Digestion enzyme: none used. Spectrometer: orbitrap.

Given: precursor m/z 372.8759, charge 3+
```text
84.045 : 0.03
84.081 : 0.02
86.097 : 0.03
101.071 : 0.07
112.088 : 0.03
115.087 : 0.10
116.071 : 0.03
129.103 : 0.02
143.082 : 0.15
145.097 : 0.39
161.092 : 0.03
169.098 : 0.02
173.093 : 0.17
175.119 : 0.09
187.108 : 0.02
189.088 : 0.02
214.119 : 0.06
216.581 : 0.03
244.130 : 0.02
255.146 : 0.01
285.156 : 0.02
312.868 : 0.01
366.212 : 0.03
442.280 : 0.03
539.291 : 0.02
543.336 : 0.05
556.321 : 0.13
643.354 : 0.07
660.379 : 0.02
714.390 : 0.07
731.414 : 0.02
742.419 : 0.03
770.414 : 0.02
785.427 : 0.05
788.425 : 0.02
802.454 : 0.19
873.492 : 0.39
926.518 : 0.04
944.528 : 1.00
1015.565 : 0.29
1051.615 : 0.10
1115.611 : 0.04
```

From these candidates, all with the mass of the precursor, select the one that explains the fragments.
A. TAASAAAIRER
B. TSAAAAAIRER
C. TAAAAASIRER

Option: C; peptide: TAAAAASIRER. b and y ions matched to peaks: 6 for A, 3 for B and 10 for C.

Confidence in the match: 99%
Annotated peaks:
175.119 → y1 +R
660.379 → y5
731.414 → y6 +A
366.212 → y6++
802.454 → y7 +A
873.492 → y8 +A
944.528 → y9 +A
1015.565 → y10 +A
173.093 → b2 +TA
244.130 → b3 +A
556.321 → y4-NH3
643.354 → y5-NH3
714.390 → y6-NH3
785.427 → y7-NH3
926.518 → y9-H2O
145.097 → a2
115.087 → internal AA-CO
143.082 → internal AA
214.119 → internal AAA
285.156 → internal AAAA
84.045 → imm E-H2O
86.097 → imm L/I
112.088 → imm R-NH3